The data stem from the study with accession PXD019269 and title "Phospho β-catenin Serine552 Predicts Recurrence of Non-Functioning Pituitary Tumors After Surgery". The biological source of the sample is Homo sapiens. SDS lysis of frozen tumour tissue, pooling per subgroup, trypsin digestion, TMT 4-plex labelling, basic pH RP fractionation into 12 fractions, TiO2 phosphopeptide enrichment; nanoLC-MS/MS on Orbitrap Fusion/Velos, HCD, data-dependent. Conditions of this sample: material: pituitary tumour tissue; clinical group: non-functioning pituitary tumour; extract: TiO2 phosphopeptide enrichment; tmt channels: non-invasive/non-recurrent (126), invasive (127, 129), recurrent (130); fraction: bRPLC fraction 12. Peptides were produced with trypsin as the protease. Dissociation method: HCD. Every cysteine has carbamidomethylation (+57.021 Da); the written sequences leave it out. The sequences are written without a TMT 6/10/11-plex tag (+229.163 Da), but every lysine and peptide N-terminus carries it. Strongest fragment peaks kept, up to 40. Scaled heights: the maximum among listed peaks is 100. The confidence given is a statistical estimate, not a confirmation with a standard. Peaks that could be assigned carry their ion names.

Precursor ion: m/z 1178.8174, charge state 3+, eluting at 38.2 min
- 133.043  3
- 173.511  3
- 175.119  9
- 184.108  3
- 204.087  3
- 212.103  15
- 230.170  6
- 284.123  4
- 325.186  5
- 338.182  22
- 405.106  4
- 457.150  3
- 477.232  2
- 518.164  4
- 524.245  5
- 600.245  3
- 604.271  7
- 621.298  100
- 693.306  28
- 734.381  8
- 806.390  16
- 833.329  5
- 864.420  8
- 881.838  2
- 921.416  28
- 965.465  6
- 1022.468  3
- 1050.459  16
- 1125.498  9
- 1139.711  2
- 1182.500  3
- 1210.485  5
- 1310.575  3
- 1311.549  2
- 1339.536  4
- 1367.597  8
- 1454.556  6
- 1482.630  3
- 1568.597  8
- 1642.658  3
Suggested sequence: no peptide assigned
Measured neutral mass: 3533.430 Da